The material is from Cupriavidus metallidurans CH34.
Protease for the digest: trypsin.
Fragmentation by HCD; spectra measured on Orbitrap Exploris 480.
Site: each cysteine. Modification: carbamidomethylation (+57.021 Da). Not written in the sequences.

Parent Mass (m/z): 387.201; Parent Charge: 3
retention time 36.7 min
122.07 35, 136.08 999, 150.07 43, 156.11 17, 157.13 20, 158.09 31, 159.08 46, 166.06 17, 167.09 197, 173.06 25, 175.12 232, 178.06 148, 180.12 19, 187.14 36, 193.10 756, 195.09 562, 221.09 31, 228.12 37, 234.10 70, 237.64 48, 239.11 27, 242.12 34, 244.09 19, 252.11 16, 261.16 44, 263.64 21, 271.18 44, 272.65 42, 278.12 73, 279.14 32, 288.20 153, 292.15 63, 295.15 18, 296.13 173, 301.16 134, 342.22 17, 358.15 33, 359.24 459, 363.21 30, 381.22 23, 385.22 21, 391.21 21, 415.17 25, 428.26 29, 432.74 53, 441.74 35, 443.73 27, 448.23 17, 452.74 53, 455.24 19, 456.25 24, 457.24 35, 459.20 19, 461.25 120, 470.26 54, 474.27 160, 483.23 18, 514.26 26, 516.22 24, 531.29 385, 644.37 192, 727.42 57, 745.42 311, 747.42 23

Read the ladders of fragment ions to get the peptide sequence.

A neutral mass of 1158.581 Da follows from the precursor at m/z 387.201 with charge 3+.

From a start of water plus a proton (19.018), the y ions read from the C-terminal end:
y1 175.12: +156.10 = R
y2 288.20: +113.08 = L/I
y3 359.24: +71.04 = A
y4 474.27: +115.03 = perhaps D
y5 531.29: +57.02 = G
y6 644.37: +113.08 = L/I
y7 745.42: +101.05 = T
Step from the last y ion to MH+: 414.17 = a gap (residues unknown)

b series, reading in from the N-terminus, initial value a proton (1.007):
b2 221.09: +220.08 = a gap that fits G + Y (order open)
b4 415.17: +194.08 = a gap that fits G + H (order open)
b5 516.22: +101.05 = T

What the steps support is <220.08><194.08>TLG<115.03>ALR; they leave the rest open. L is written for L/I.

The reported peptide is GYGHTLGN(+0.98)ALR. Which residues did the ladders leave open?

GY accounts for the 220.08 gap (calc. 220.085).
GH accounts for the 194.08 gap (calc. 194.080).
N(+0.98) accounts for the 115.03 gap (calc. 115.027).
Whole peptide: calculated 1158.578 Da, measured 1158.581.

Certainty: confident, 99%
Fragment assignments:
- imm(Y), 136.08
- y1-NH3, 158.09
- int. GH-CO, 167.09
- int. GN(+0.98), 173.06
- y1, 175.12
- y3++, 180.12
- a2, 193.10
- int. GH, 195.09
- b2, 221.09
- y4++, 237.64
- int. HT, 239.11
- int. GN(+0.98)A, 244.09
- y2-NH3, 271.18
- int. GHT-H2O, 278.12
- y2, 288.20
- int. GHT, 296.13
- y3-NH3, 342.22
- int. YGH, 358.15
- y3, 359.24
- b4, 415.17
- y8-H2O++, 432.74
- y8++, 441.74
- y4-H2O, 456.25
- y4-NH3, 457.24
- int. YGHT, 459.20
- y9-H2O++, 461.25
- y9++, 470.26
- y4, 474.27
- y5-NH3, 514.26
- b5, 516.22
- y5, 531.29
- y6, 644.37
- y7-H2O, 727.42
- y7, 745.42